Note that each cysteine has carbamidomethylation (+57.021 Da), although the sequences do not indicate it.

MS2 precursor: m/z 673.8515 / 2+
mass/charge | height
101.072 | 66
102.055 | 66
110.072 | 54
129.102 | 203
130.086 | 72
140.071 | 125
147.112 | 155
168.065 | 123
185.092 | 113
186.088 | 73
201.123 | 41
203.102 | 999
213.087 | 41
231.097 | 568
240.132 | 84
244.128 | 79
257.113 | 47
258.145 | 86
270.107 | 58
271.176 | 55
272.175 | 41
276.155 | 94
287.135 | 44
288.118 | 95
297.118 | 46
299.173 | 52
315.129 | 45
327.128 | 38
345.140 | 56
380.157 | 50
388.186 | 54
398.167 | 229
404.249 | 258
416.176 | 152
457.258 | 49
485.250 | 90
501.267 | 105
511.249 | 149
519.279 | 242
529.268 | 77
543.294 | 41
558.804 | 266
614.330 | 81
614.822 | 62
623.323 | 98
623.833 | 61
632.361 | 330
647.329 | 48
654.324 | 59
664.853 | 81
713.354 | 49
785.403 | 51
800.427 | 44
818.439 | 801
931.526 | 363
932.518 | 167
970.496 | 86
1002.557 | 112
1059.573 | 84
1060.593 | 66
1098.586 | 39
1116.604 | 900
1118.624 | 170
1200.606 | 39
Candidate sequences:
* TEGGAIWLDKEK | 99%
Mods: none | Molecular formula: C60H95N15O20 | Calculated monoisotopic mass: 1345.6878 Da | Bond coverage: 11 of 11 | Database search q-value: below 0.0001 | From protein: Tyrosine--tRNA ligase (tyrS, A0ABM5LZV2) | Residues: 236-247 | Taxon: Bacillus atrophaeus | Measured neutral mass: 1345.688 Da
Fragment ions:
m/z 102.055: E immonium
m/z 129.102: y1-H2O
m/z 130.086: y1-NH3
m/z 147.112: y1
m/z 186.088: internal GGA
m/z 203.102: a2
m/z 213.087: b2-H2O
m/z 231.097: b2
m/z 244.128: internal DK
m/z 258.145: y2-H2O
m/z 270.107: b3-H2O
m/z 276.155: y2
m/z 288.118: b3
m/z 299.173: internal GGAI
m/z 315.129: internal EGGA
m/z 327.128: b4-H2O
m/z 345.140: b4
m/z 398.167: b5-H2O
m/z 404.249: y3
m/z 416.176: b5
m/z 457.258: y7-H2O^2
m/z 501.267: y4-H2O
m/z 511.249: b6-H2O
m/z 519.279: y4
m/z 543.294: internal WLDK
m/z 558.804: y10^2
m/z 623.323: y11^2
m/z 632.361: y5
m/z 800.427: y6-H2O
m/z 818.439: y6
m/z 931.526: y7
m/z 1002.557: y8
m/z 1059.573: y9
m/z 1098.586: y10-H2O
m/z 1116.604: y10

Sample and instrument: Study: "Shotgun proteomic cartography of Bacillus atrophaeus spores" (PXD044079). The sample was prepared from Bacillus atrophaeus ATCC 9372. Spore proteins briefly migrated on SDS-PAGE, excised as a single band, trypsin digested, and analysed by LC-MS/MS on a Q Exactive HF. Recorded for this sample: strain: ATCC 9372; material: spores; extract: SDS-PAGE single band, trypsin digest. The proteins had been digested by trypsin. Analysis was carried out on Q Exactive HF.